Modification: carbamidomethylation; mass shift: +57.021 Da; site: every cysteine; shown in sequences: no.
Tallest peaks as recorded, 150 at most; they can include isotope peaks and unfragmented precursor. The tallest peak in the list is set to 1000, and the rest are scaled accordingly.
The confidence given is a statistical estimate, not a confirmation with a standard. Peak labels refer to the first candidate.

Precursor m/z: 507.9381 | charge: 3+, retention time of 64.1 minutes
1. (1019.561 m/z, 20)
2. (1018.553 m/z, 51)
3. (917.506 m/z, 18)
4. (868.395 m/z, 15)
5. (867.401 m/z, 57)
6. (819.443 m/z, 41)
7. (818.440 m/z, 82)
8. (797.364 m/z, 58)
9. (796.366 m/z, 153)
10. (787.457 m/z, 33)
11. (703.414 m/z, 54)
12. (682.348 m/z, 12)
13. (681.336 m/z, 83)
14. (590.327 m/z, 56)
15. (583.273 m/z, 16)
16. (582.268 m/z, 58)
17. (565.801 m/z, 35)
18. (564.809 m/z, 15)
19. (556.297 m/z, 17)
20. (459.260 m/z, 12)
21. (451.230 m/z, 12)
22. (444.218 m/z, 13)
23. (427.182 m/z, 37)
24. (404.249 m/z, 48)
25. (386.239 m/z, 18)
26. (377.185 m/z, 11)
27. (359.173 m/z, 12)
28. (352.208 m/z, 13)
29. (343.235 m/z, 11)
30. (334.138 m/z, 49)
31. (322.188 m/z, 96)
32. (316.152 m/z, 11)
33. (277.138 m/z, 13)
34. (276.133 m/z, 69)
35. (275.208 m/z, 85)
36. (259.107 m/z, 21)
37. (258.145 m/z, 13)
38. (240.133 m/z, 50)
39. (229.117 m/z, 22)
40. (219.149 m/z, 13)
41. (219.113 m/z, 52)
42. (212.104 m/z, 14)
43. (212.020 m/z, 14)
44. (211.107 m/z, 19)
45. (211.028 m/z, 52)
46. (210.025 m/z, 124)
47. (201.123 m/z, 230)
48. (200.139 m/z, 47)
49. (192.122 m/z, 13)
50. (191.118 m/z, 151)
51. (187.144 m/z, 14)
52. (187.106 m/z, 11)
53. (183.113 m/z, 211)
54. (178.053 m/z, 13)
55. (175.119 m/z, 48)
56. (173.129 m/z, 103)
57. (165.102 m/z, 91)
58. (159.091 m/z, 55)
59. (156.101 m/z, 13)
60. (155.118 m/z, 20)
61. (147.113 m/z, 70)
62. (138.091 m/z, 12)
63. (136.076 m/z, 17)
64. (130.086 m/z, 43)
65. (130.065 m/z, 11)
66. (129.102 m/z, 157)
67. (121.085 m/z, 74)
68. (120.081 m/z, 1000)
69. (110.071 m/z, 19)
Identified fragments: 147.11 -> y1 +K; 275.21 -> y2 +K; 404.25 -> y3 +E; 590.33 -> y4 +W; 703.41 -> y5 +L; 352.21 -> y5^2+; 818.44 -> y6 +D; 917.51 -> y7 +V; 459.26 -> y7^2+; 1018.55 -> y8 +T; 229.12 -> b2 +EV; 129.10 -> y1-18; 130.09 -> y1-17; 386.24 -> y3-18; 564.81 -> y9-18^2+; 211.11 -> b2-18; 201.12 -> a2; 240.13 -> internal-EK-18; 258.15 -> internal-EK; 276.13 -> internal-FQ; 316.15 -> internal-TVD; 120.08 -> imm. F; 159.09 -> imm. W; 121.09 -> imm. F iso1; 277.14 -> internal-FQ iso1; 819.44 -> y6 iso1; 1019.56 -> y8 iso1
Sequence: EVFQTVDLWEKK
Reliability: 0.99
Other candidates: none close
Modifications: none; Calculated monoisotopic mass: 1520.7875 Da; Error: +3.3 ppm; Intensity explained: 56%; Cleavages seen: 9 of 11; Protein match: Calponin-homology (CH) domain-containing protein (DPMN_044802, A0A9D4HZ24); Neutral mass: 1520.792 Da; Residues whose order the peaks leave open: E1-V2, F3-Q4

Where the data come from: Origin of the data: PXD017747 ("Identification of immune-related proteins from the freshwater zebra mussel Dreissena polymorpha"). Derived from Dreissena polymorpha. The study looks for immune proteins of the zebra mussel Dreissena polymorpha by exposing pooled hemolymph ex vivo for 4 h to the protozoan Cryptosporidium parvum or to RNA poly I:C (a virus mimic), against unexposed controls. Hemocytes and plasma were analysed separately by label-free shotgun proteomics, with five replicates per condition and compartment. Proteins were cut into peptides with trypsin. Instrument: Q Exactive HF.